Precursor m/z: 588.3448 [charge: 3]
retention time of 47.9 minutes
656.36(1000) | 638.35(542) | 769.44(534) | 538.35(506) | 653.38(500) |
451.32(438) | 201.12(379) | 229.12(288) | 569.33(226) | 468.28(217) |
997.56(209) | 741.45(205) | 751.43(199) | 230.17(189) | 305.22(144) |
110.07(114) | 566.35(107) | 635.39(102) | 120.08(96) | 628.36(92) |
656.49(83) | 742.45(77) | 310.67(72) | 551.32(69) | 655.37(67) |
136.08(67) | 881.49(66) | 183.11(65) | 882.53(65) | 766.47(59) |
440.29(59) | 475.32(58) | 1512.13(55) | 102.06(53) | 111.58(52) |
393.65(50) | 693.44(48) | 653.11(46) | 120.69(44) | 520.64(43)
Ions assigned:
y1 451.32
y2 538.35
y3 653.38
y4 766.47
y5 881.49
b1 468.28
b2 569.33
b3 656.36
b4 769.44
b5 882.53
b6 997.56
b2-H2O 551.32
b3-H2O 638.35
b4-H2O 751.43
a1 440.29
a3 628.36
a4 741.45
internal SI-H2O 183.11
internal SI 201.12
internal LD 229.12
immonium Y 136.08
intact tag 305.22
Peptide candidates:
1. (+304.21)-YTSILDLDSK(+304.21) (0.99)
Modifications: a TMTpro tag on the N-terminus and a TMTpro tag on K10 | Error: +6.6 ppm | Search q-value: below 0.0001 | Residues the ladder does not order: none

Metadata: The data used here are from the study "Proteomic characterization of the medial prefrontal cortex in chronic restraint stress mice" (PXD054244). Sample from Mus musculus. Conditions of this sample: material: medial prefrontal cortex. The protease used was trypsin. The instrument used was Orbitrap Fusion Lumos.